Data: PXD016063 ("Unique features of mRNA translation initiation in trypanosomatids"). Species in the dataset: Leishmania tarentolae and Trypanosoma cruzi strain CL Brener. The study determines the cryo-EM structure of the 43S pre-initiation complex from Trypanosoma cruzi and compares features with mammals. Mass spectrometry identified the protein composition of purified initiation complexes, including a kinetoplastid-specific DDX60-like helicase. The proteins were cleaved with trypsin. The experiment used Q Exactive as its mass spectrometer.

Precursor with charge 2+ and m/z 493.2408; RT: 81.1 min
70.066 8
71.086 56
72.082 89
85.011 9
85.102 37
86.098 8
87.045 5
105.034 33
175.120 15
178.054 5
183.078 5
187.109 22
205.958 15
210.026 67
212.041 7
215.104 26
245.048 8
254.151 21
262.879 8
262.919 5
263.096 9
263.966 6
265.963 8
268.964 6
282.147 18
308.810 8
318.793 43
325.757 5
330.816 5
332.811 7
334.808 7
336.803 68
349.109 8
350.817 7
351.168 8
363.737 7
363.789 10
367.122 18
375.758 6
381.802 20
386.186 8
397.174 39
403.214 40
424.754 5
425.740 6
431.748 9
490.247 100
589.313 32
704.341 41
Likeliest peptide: (pyro)-QAVDVSPMR (prob. 99%)
Modified residues: cyclisation to pyroglutamate on the N-terminus
Theoretical neutral mass: 984.4699 Da
Mass error: -2.9 ppm
Matched intensity: 46%
Precursor neutral mass: 984.467 Da
Order not shown by the fragments: Q1-A2, P7-M8
Assignments: y4 (490.247), immonium V (72.082), y6 (704.341), y3 (403.214), b4 (397.174), y5 (589.313), internal-VD (215.104), internal-VS (187.109), a3 (254.151), b3 (282.147), y1 (175.120), immonium P (70.066), y3-NH3 (386.186), b2 (183.078)